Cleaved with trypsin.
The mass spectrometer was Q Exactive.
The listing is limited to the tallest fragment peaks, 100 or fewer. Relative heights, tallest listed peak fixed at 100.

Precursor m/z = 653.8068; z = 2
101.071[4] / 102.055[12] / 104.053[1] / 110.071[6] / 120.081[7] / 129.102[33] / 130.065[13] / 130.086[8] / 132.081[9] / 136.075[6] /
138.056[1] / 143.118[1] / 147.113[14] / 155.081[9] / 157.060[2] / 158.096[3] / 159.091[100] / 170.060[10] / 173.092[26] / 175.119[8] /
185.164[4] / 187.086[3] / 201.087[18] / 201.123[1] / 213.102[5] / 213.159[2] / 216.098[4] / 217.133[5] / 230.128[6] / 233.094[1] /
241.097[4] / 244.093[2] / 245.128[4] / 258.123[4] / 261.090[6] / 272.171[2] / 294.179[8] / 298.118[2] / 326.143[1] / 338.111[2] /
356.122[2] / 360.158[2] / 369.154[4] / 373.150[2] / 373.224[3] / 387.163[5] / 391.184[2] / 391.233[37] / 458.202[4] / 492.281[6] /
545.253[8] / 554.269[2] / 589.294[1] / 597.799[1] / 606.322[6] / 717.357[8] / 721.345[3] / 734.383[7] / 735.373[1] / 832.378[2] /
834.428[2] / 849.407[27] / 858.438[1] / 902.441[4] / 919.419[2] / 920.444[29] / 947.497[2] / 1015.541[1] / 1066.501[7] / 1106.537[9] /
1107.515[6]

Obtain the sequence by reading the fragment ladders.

The precursor at m/z 653.8068 with charge 2+ has a neutral mass of 1305.599 Da.

y series, read from the C-terminus, beginning at water plus a proton (19.018):
y1 147.113: +128.095 = K
y2 294.179: +147.066 = F
y3 391.233: +97.054 = P
y4 492.281: +101.048 = T
y5 606.322: +114.041 = N
y6 734.383: +128.061 = Q
y7 849.407: +115.024 = D
y8 920.444: +71.037 = A
Remainder from the last y ion to MH+: 386.16 = a gap (residues unknown)

b ladder from the N-terminus, baseline proton = 1.007:
b2 201.087: +200.080 = tentatively A + E, or C + P, order unknown
b3 387.163: +186.076 = W
b4 458.202: +71.039 = A

These steps get as far as <200.080>WADQNTPFK, leaving the gaps open.

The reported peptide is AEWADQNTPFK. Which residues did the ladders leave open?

The gap of 200.080 is AE, calculated 200.080.
Whole peptide: calculated 1305.599 Da, measured 1305.599.

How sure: 0.99
Assignments: 159.091 is immonium W, 391.233 is y3, 129.102 is y1-H2O, 920.444 is y8, 849.407 is y7, 173.092 is a2, 201.087 is b2, 147.113 is y1, 102.055 is immonium E, 294.179 is y2, 545.253 is y9-NH3^2+, 130.086 is y1-NH3, 717.357 is y6-NH3, 734.383 is y6, 120.081 is immonium F, 492.281 is y4, 606.322 is y5, 230.128 is int. WA-CO, 387.163 is b3, 217.133 is int. PF-CO, 258.123 is int. WA, 245.128 is int. PF, 369.154 is b3-H2O, 902.441 is y8-H2O, 458.202 is b4, 101.071 is immonium Q, 216.098 is int. NT, 373.224 is y3-H2O, 373.150 is int. WAD, 244.093 is int. DQ, 832.378 is y7-NH3, 589.294 is y5-NH3